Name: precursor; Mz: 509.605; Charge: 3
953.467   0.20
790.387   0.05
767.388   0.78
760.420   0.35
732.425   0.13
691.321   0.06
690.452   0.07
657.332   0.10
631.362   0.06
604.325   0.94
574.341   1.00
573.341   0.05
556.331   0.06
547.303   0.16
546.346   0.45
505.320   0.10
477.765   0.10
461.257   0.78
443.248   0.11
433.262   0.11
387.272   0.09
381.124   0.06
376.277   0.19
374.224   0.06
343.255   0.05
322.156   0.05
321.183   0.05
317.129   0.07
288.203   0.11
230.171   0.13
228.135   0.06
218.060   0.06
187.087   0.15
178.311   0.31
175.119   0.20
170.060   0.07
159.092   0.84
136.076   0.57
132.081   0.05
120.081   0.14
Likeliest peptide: (+229.16)-GSSIWYGC(+57.02)VLR
Match confidence: high
Other candidates: none
Matched intensity: 81% | Bonds covered: 9 of 10 | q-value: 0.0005 | Measured neutral mass: 1525.793 Da | Residues the ladder does not order: G1-S2
Peak annotations: 574.341 is b_4 | 604.325 is y_5 | 159.092 is immonium W | 767.388 is y_6 | 461.257 is b_3 | 136.076 is immonium Y | 546.346 is a_4 | 760.420 is b_5 | 175.119 is y_1 | 953.467 is y_7 | 547.303 is y_4 | 230.171 is intact tag | 732.425 is a_5 | 433.262 is a_3 | 288.203 is y_2 | 443.248 is b_3-H2O | 387.272 is y_3 | 317.129 is int. GC(+57.02)V | 374.224 is b_2 | 556.331 is b_4-H2O | 218.060 is int. GC(+57.02) | 381.124 is int. YGC(+57.02)

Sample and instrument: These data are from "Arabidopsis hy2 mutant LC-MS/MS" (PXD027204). Material from Arabidopsis thaliana was analysed. Digestion: trypsin. Fragmentation by HCD; spectra measured on Orbitrap Fusion Lumos.